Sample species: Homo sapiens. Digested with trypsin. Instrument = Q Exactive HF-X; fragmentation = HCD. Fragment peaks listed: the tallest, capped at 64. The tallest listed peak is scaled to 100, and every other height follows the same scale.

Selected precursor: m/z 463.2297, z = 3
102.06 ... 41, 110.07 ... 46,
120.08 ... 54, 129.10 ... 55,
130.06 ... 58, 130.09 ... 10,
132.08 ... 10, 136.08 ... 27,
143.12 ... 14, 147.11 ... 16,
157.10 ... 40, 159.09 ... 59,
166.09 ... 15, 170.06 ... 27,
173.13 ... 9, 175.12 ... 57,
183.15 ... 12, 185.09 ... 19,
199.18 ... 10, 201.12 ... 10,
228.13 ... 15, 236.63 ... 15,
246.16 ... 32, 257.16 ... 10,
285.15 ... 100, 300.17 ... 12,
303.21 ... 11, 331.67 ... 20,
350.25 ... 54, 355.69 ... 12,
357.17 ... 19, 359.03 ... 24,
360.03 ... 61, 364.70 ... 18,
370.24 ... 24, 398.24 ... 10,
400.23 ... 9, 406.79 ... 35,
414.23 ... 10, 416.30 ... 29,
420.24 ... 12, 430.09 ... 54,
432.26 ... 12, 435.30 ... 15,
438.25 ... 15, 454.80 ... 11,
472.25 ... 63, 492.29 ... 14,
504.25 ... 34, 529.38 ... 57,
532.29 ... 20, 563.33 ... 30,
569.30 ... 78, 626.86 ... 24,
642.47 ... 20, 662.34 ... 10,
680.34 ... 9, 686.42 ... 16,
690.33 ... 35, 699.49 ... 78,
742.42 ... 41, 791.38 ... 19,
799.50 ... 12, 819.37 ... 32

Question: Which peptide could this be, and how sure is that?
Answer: FRAEWEPPEAR
P(correct): 99%

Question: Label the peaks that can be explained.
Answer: {"285.15": "y5^2", "569.30": "y5", "472.25": "y4", "159.09": "immonium W", "175.12": "y1", "120.08": "immonium F", "102.06": "immonium E", "690.33": "b5", "504.25": "b4", "819.37": "b6", "246.16": "y2", "791.38": "a6", "236.63": "y4^2", "662.34": "a5", "680.34": "y6-H2O"}

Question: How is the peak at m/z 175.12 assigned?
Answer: The identity of the m/z 175.12 peak is y1: the last residue (R), charge 1+.